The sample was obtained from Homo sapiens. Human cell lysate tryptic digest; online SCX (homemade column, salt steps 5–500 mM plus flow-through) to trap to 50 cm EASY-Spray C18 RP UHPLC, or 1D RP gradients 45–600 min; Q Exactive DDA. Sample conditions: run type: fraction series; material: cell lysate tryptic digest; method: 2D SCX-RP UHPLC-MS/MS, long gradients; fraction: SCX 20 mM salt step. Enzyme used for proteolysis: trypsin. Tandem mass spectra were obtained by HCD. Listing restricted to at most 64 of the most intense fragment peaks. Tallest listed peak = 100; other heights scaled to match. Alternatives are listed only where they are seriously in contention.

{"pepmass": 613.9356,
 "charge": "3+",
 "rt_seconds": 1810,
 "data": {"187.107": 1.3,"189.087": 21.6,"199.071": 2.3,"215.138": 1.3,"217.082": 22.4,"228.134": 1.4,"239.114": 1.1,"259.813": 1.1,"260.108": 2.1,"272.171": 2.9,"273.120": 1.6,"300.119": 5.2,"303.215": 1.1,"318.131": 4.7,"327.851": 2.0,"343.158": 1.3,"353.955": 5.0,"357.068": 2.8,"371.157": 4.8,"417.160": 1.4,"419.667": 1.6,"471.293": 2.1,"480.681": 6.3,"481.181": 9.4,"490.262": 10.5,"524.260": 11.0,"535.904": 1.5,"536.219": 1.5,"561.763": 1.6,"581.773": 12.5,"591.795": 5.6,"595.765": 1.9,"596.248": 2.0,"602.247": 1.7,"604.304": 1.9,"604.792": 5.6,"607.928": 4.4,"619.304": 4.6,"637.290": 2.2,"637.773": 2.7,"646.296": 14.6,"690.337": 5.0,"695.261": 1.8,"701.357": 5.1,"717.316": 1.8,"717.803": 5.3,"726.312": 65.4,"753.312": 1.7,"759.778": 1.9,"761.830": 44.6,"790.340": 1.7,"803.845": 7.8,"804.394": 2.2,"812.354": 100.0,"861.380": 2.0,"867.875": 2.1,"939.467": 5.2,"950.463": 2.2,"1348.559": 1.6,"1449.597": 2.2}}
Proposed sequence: SETAC(cam)EDRSNAESLDR
How sure: high, 99%
Lower-ranked matches: none
Calculated mass: 1838.7701 Da
Precursor mass error: +8.1 ppm
Intensity explained: 78%
Protein: Uridine-cytidine kinase-like 1 (UCKL1, Q9NWZ5)
Residues: 31-46
Taxon: Homo sapiens
Matched peaks: a2 189.087 | b2-H2O 199.071 | b2 217.082 | y2-NH3 273.120 | b3-H2O 300.119 | b3 318.131 | b4-H2O 371.157 | y4 490.262 | y9²⁺ 524.260 | y10²⁺ 581.773 | p-H2O³⁺ 607.928 | y5 619.304 | y11-H2O²⁺ 637.290 | y11²⁺ 646.296 | y6 690.337 | y12-NH3²⁺ 717.803 | y12²⁺ 726.312 | y13-NH3²⁺ 753.312 | y13²⁺ 761.830 | y14-NH3²⁺ 803.845 | y14²⁺ 812.354 | y15-H2O²⁺ 867.875